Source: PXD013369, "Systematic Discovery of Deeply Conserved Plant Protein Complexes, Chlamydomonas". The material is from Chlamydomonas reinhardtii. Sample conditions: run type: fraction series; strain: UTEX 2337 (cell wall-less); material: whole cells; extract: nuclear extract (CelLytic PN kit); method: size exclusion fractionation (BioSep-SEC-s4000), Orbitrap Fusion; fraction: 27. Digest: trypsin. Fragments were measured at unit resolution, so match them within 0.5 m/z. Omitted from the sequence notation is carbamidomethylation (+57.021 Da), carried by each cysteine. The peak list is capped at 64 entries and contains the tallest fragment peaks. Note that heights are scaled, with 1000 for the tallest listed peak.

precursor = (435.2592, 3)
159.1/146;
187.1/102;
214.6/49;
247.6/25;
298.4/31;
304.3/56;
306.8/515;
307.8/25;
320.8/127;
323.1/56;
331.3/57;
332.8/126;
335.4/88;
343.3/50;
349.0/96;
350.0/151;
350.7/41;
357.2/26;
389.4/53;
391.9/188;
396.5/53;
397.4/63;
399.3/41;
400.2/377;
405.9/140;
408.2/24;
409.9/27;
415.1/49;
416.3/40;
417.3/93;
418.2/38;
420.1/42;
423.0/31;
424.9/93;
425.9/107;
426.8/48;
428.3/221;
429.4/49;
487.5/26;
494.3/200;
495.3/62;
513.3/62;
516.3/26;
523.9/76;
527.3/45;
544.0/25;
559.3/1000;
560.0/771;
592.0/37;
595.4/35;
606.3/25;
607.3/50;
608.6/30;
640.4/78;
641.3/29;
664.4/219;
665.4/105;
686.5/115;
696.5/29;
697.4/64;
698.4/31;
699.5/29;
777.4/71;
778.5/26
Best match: SVALDKYVPALK, 0.99
Calculated mass: 1302.7547 Da | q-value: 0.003 | Protein match: Eukaryotic translation initiation factor 3 subunit A (CHLRE_13g564250v5, A0A2K3CZ51) | Protein positions: 447-458 | Protein's organism: Chlamydomonas reinhardtii | Precursor neutral mass: 1302.756 Da
Labelled peaks:
m/z 159.1: a2
m/z 187.1: b2
m/z 331.3: y3
m/z 409.9: y7^2
m/z 428.3: y4
m/z 429.4: y4 isotope
m/z 523.9: y9^2
m/z 527.3: y5
m/z 559.3: y10^2
m/z 777.4: b7
m/z 778.5: b7 isotope